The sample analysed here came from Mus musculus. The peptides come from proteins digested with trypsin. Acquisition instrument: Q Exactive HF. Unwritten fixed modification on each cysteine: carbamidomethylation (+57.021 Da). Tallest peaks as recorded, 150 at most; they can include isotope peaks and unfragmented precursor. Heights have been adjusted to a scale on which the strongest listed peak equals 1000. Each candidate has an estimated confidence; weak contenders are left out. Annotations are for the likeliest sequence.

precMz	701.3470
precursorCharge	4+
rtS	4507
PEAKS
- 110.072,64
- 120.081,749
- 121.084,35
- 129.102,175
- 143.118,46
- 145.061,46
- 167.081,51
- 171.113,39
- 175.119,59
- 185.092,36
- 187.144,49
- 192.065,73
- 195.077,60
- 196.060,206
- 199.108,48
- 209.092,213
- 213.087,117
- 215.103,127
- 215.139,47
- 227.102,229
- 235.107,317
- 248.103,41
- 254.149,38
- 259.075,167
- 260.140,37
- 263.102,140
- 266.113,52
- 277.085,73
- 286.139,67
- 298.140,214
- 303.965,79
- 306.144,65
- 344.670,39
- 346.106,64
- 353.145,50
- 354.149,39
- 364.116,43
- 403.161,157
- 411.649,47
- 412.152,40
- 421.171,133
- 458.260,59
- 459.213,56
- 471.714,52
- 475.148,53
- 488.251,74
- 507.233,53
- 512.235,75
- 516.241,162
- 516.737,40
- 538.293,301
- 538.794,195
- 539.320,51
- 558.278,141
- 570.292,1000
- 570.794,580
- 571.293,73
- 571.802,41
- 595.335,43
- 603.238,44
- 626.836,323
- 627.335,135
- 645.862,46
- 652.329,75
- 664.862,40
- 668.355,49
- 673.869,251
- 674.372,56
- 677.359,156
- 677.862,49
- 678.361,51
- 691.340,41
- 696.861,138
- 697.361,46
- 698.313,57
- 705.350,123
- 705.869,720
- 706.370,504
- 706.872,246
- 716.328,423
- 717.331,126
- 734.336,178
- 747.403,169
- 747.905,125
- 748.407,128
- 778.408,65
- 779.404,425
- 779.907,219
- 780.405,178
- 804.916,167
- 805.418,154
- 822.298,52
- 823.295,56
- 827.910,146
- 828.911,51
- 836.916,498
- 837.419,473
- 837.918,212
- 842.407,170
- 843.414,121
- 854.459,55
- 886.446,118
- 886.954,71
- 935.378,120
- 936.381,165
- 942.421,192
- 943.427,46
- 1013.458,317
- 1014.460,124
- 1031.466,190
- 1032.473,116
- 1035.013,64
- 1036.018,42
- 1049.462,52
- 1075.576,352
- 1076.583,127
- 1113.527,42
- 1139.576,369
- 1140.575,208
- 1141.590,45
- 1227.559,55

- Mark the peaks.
  y1 +R = 175.119 | y3 +HM[Oxidation] = 459.213 | y4 +V = 558.278 | y5 +F = 705.350 | y6 +H = 842.407 | y9 +PSL = 1139.576 | y9(2+) = 570.292 | y10(2+) +L = 626.836 | y11(2+) +T = 677.359 | y12(2+) +G = 705.869 | y13(2+) +F = 779.404 | y14(2+) +D = 836.916 | y15(2+) +V = 886.446 | y18(2+) +PEA = 1035.013 | b2 +EM[Oxidation] = 277.085 | b3 +S = 364.116 | b6 +EKL = 734.336 | b9 +PEA = 1031.466 | b9(2+) = 516.241 | y6-64 = 778.408 | y9-64 = 1075.576 | y9-64(2+) = 538.293 | y11-18(2+) = 668.355 | y12-64(2+) = 673.869 | y12-18(2+) = 696.861 | y13-64(2+) = 747.403 | y14-64(2+) = 804.916 | y14-18(2+) = 827.910 | b2-64 = 213.087 | b2-18 = 259.075 | b3-18 = 346.106 | b4-18 = 475.148 | b5-18 = 603.238 | b6-18 = 716.328 | b8-18 = 942.421 | b8-18(2+) = 471.714 | b9-18 = 1013.458 | b9-18(2+) = 507.233 | b11-18 = 1227.559 | int(AV-28) = 143.118 | int(PS-18) = 167.081 | int(AV) = 171.113 | int(PS) = 185.092 | int(TL-28) = 187.144 | int(PE-28) = 199.108 | int(PE-18) = 209.092 | int(VD) = 215.103 | int(TL) = 215.139 | int(PE) = 227.102 | int(DF-28) = 235.107 | int(DF) = 263.102 | int(AVD) = 286.139 | int(PEA) = 298.140 | int(FGT) = 306.144 | int(DFGT) = 421.171 | int(SEKL) = 458.260 | int(PEAVD) = 512.235 | immonium H = 110.072 | immonium F = 120.081 | immonium F isotope = 121.084 | y9-64(2+) isotope = 538.794 | y9(2+) isotope = 570.794 | y9(2+) 2nd isotope = 571.293 | y10(2+) isotope = 627.335 | y12-64(2+) isotope = 674.372 | y11(2+) isotope = 677.862 | y11(2+) 2nd isotope = 678.361 | y12-18(2+) isotope = 697.361 | y12(2+) isotope = 706.370 | y12(2+) 2nd isotope = 706.872 | b6-18 isotope = 717.331 | y13-64(2+) isotope = 747.905 | y13-64(2+) 2nd isotope = 748.407 | y13(2+) isotope = 779.907 | y13(2+) 2nd isotope = 780.405 | y14-64(2+) isotope = 805.418 | y14(2+) isotope = 837.419 | y14(2+) 2nd isotope = 837.918 | y6 isotope = 843.414 | y15(2+) isotope = 886.954 | b8-18 isotope = 943.427 | b9-18 isotope = 1014.460 | b9 isotope = 1032.473 | y9-64 isotope = 1076.583 | y9 isotope = 1140.575

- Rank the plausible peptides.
  #1 EM[Oxidation]SEKLPEAVDFGTLPSLHFVHM[Oxidation]R, 0.99

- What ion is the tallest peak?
  That peak, m/z 570.292, is y9(2+): the last 9 residues (PSLHFVHMR), charge 2+.